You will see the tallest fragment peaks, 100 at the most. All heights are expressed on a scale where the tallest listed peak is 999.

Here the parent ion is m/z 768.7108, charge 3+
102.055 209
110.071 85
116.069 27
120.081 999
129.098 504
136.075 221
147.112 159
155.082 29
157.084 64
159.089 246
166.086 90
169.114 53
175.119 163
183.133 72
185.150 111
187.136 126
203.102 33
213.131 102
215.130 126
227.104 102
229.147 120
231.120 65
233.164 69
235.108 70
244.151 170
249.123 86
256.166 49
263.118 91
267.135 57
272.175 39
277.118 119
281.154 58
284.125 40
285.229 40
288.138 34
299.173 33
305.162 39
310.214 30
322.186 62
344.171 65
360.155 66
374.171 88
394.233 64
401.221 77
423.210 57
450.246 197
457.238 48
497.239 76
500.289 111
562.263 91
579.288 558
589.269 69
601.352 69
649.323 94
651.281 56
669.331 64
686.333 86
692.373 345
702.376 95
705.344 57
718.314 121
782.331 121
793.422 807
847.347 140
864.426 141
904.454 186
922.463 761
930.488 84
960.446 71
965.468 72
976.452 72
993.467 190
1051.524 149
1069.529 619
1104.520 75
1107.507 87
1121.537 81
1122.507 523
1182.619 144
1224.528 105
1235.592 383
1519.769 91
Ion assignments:
ion	m/z
imm(E)	102.055
imm(F)	120.081
y1	175.119
int(PE)	227.104
int(FS)	235.108
int(EF-CO)	249.123
int(EF)	277.118
y2-NH3	305.162
y2	322.186
int(FPE)	374.171
y3	450.246
b8²⁺	497.239
y4-NH3	562.263
y4	579.288
y5	692.373
y6	793.422
b7	864.426
y7-H2O	904.454
y7	922.463
a8	965.468
b8-NH3	976.452
b8	993.467
y8-H2O	1051.524
y8	1069.529
b9	1122.507
y9	1182.619
b10	1235.592
Rank 1: KFPEFSQEELFETIEQFR - 99%
Modifications: none | Molecular formula: C107H154N24O33 | Calculated mass: 2303.1110 Da | Order not fixed by the main ion series: K1-Q7

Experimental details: The protease here was trypsin.